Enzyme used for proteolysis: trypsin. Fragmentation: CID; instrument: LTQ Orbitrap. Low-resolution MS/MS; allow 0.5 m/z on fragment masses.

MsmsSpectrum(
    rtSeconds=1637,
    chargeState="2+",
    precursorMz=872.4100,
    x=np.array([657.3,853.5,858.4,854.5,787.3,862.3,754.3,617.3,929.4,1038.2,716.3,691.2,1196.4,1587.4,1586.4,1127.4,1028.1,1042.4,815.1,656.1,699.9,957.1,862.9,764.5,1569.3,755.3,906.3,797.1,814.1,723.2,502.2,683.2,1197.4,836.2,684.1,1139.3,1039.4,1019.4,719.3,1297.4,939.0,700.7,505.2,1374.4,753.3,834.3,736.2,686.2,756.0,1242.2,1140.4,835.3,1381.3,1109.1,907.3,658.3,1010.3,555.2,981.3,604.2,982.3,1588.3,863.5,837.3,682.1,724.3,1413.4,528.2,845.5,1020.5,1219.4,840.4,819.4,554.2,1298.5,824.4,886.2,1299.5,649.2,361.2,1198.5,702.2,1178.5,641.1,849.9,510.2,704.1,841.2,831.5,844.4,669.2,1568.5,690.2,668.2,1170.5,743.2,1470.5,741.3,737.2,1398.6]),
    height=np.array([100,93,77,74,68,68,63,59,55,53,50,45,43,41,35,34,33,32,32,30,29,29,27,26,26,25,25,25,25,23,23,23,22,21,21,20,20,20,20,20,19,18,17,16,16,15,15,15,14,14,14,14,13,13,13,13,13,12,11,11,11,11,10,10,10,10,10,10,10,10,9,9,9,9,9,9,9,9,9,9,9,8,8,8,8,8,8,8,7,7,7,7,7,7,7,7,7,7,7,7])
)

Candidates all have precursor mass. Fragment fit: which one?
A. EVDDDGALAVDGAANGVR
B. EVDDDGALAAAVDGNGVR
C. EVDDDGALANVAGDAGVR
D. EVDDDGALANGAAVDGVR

B: EVDDDGALAAAVDGNGVR.

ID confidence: confident
Peak labels: y9+ (858.4) | y8+ (787.3) | y6+ (617.3) | y10+ (929.4) | y7+ (716.3) | b12+ (1127.4) | b11+ (1028.1) | y11+ (1042.4) | b8+ (815.1) | b10+ (957.1) | b8-H2O+ (797.1) | y5+ (502.2) | b13+ (1242.2) | b11-H2O+ (1010.3) | b15+ (1413.4) | b9+ (886.2) | b7+ (702.2) | y13+ (1170.5) | b16+ (1470.5)